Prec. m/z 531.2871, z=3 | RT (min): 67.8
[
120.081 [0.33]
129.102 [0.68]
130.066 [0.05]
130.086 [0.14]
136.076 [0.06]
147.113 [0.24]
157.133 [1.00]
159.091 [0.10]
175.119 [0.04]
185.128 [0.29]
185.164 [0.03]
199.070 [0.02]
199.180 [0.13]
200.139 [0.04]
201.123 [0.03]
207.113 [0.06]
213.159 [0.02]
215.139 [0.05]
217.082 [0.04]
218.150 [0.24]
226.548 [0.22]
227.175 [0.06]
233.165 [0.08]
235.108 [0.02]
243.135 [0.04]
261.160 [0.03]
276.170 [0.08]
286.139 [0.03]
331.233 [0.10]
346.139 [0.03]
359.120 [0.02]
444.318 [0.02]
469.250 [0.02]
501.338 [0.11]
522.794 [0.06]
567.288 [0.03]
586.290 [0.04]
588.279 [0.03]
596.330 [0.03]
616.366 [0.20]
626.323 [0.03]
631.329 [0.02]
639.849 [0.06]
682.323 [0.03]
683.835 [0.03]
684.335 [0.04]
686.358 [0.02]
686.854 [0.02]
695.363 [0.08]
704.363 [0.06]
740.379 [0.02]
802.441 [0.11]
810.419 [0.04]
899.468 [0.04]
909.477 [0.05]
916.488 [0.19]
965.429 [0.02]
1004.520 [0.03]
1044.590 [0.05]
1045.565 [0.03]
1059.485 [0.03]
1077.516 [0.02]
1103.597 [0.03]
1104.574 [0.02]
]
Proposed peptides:
* ALESFKNWN[Deamidated]GILAK (99%)
Modifications: deamidation on N9
Elemental formula: C74H114N18O21
Precursor mass error: -0.7 ppm
Matched intensity: 80%
Backbone bonds with an ion: 12 of 13
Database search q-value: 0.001
Protein match: Amino acid/amide ABC transporter substrate-binding protein, HAAT family (Ferpe_0633, H9UB69)
Residues the ladder does not order: A1-L2
Peak annotations: 157.133 [a(2)], 129.102 [y(1)-H2O], 120.081 [immonium F], 185.128 [b(2)], 147.113 [y(1)], 218.150 [y(2)], 616.366 [y(6)], 916.488 [y(8)], 130.086 [y(1)-NH3], 199.180 [int IL-CO], 802.441 [y(7)], 501.338 [y(5)], 159.091 [immonium W], 331.233 [y(3)], 276.170 [int FK], 695.363 [y(12)-H2O(2+)], 227.175 [int IL], 522.794 [y(9)(2+)], 704.363 [y(12)(2+)], 639.849 [y(11)(2+)], 207.113 [int SF-CO], 215.139 [int LE-CO], 1044.590 [y(9)], 243.135 [int LE], 899.468 [y(8)-NH3], 200.139 [y(2)-H2O], 217.082 [int ES], 596.330 [y(10)(2+)], 201.123 [y(2)-NH3], 286.139 [int N[Deamidated]GI], 199.070 [int ES-H2O], 631.329 [y(11)-NH3(2+)], 444.318 [y(4)], 235.108 [int SF]

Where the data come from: The biological material was derived from Fervidobacterium pennivorans DSM 9078. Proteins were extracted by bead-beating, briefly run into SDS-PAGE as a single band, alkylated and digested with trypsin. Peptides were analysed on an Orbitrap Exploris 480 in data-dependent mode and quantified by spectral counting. Experimental condition: strain: DSM 9078; genome: CP003260. Digestion of the proteins employed trypsin. Mass spectrometer: Orbitrap Exploris 480.